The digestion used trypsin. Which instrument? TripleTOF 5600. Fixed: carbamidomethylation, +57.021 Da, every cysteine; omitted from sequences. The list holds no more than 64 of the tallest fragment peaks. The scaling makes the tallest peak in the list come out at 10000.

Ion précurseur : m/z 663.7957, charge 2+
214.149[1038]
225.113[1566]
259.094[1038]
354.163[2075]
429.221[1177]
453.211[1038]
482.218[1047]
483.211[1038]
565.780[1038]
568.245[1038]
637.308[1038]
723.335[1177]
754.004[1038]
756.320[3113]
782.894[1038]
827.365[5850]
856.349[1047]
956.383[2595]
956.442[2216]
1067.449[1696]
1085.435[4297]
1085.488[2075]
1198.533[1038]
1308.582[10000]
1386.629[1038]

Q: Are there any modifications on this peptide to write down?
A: No reportable modification.

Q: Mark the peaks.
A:
453.211	y3
568.245	y4
756.320	y6
827.365	y7
956.383	y8
1085.435	y9
1198.533	y10
1067.449	y9-H2O
354.163	b3-NH3
482.218	b4-H2O
483.211	b4-NH3
259.094	int(EE)

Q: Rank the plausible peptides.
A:
#1 QIEEATSDYDR - almost certain

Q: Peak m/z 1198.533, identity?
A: Identity of m/z 1198.533: y10 - the last 10 residues (IEEATSDYDR), charge 1+.